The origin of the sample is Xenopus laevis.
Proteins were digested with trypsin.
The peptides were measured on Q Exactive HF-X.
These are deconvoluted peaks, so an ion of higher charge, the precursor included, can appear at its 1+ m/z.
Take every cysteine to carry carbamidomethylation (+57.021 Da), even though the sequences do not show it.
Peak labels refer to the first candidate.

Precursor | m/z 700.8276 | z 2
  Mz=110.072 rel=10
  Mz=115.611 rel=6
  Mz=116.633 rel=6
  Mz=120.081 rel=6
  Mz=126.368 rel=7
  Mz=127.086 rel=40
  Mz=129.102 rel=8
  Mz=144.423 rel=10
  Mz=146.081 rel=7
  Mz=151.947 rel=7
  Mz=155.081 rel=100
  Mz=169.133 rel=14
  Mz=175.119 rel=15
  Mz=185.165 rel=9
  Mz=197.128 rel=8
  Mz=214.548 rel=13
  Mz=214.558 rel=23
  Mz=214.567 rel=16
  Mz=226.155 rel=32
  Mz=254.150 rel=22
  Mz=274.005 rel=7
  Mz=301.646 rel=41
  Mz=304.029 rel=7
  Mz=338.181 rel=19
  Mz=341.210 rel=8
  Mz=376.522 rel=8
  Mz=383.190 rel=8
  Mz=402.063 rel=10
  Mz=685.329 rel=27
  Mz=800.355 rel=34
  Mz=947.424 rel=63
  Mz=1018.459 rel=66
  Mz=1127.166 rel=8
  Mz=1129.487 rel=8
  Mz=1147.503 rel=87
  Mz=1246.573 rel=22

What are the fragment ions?
175.119 = y1 +R, 338.181 = y2 +Y, 685.329 = y5 +FAE, 800.355 = y6 +D, 947.424 = y7 +F, 1018.459 = y8 +A, 1147.503 = y9 +E, 1246.573 = y10 +V, 155.081 = b2 +GP, 254.150 = b3 +V, 383.190 = b4 +E, 1129.487 = y9-H2O, 127.086 = a2, 226.155 = a3, 169.133 = PV-CO internal, 197.128 = PV internal, 120.081 = F immonium

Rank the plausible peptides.
GPVEAFDFAEYR
Confidence: secure, 99%

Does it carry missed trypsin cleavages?
Zero.

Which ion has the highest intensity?
Identity of m/z 155.081: b2 - the first 2 residues (GP), charge 1+.

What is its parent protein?
Collagen alpha-3(VI) chain isoform X1 (LOC398368, A0A8J1LTS1), residues 2085 to 2096 (shared; other genes: 2).

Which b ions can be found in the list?
b2, b3 and b4.